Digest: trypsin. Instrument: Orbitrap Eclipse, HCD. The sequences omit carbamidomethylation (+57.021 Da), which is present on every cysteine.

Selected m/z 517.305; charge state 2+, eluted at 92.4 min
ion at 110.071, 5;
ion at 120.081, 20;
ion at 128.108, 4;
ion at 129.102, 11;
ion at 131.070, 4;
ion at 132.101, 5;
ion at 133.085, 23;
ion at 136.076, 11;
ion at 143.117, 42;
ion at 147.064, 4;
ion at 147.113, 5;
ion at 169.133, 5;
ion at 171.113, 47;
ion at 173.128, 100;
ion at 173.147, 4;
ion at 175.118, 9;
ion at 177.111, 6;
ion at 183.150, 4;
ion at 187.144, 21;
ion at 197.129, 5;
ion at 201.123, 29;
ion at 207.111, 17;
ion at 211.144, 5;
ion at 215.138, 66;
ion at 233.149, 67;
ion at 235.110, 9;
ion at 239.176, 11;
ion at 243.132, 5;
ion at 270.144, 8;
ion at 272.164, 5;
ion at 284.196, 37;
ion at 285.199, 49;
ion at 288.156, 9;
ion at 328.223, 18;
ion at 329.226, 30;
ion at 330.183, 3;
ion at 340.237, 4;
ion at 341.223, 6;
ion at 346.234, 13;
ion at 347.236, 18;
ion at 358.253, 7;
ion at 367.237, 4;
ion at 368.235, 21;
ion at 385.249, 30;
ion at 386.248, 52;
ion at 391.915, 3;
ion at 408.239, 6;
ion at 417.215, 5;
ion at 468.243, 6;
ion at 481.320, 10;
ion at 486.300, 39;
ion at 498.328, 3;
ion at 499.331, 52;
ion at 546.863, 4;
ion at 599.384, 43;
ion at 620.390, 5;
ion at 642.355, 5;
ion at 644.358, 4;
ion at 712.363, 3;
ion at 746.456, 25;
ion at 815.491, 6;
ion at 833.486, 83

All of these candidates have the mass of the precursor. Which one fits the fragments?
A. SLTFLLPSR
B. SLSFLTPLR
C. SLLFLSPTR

Choice B (SLSFLTPLR). Series b and y, matched ions: 3 for A, 8 for B and 3 for C.

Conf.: very high, 99%
Marked peaks: a2 173.13, y7 833.49, y5 599.38, y4 486.30, y3 385.25, b2 201.12, y6 746.46, y3-NH3 368.24, F immonium 120.08, b3 288.16, y1 175.12, b3-H2O 270.14, y7-H2O 815.49, y7-H2O++ 408.24, b4-H2O 417.22